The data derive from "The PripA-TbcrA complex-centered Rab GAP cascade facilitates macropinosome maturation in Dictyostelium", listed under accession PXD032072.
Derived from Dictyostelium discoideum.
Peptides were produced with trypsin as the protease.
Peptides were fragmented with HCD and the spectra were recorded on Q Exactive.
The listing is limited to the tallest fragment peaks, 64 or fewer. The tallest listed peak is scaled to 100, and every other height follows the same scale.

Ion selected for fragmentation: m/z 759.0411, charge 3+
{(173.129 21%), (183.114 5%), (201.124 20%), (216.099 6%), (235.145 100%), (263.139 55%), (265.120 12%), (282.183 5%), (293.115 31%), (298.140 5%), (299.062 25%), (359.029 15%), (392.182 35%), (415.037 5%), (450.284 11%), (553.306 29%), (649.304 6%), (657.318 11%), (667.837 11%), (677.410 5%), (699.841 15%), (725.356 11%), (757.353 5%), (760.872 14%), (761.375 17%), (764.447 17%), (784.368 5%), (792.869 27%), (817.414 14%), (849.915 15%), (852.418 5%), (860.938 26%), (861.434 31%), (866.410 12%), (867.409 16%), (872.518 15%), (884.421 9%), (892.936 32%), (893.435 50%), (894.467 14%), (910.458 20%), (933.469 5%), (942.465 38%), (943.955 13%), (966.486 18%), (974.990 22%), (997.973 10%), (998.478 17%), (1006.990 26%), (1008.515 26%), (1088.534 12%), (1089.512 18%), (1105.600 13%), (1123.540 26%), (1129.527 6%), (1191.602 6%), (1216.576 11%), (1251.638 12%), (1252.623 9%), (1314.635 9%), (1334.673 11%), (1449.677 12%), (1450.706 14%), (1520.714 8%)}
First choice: VYEVSLADM[Oxidation]KDDESQVFRK
Estimated probability: 0.99
Bonds covered: 13 of 18; Taxon: Dictyostelium discoideum; Stretches of unproven order: S5-L6, D12-E13, Q15-V16, F17-K19
Fragment annotation: 450.284 y3; 677.410 y5; 764.447 y6; 1008.515 y8; 1123.540 y9; 1251.638 y10; 699.841 y11++; 757.353 y12++; 792.869 y13++; 892.936 y15++; 942.465 y16++; 1006.990 y17++; 1088.534 y18++; 263.139 b2; 392.182 b3; 1334.673 y11-CH4SO; 667.837 y11-CH4SO++; 725.356 y12-CH4SO++; 760.872 y13-CH4SO++; 784.368 y13-NH3++; 860.938 y15-CH4SO++; 884.421 y15-NH3++; 933.469 y16-H2O++; 974.990 y17-CH4SO++; 997.973 y17-H2O++; 998.478 y17-NH3++; 235.145 a2; 173.129 int SL-CO; 183.114 int SL-H2O; 201.124 int SL; 216.099 int SQ; 265.120 int YE-CO; 293.115 int YE; 761.375 y13-CH4SO++ iso1; 861.434 y15-CH4SO++ iso1; 893.435 y15++ iso1